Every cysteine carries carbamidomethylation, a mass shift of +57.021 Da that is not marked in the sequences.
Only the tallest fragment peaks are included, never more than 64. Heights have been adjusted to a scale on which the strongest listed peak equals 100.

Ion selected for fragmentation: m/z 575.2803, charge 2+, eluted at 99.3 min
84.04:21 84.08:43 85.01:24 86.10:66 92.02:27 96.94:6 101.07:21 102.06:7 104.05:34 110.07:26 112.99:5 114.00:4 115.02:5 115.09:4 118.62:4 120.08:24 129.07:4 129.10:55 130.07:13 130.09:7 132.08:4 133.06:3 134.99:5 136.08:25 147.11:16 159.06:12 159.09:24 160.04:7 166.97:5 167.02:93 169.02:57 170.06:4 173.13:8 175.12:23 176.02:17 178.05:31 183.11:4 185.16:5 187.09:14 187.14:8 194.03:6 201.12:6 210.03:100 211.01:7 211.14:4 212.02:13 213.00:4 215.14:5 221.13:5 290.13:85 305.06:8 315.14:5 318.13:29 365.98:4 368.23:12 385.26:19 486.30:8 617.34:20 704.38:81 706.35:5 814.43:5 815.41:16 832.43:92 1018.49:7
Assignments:
175.12 y1
385.26 y3
486.30 y4
617.34 y5
704.38 y6
832.43 y7
318.13 b2
368.23 y3-NH3
814.43 y7-H2O
815.41 y7-NH3
290.13 a2
84.04 immonium Q-NH3
86.10 immonium L/I
101.07 immonium Q
104.05 immonium M
159.09 immonium W
ID: MWQSMTPLR (0.99)
PTMs: none | Monoisotopic mass: 1148.5471 Da | Precursor error: -0.9 ppm | Bonds covered: 6 of 8 | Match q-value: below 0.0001 | Protein match: U5 small nuclear ribonucleoprotein 200 kDa helicase (Brr2, Q9VUV9) | Protein positions: 1122-1130 | Taxon: Drosophila melanogaster | Order taken from the database: M1-W2, P7-L8

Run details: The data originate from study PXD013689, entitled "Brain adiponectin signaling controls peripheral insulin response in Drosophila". Species of origin: Drosophila melanogaster. Digestion: trypsin. The mass spectrometer used for acquisition was Q Exactive.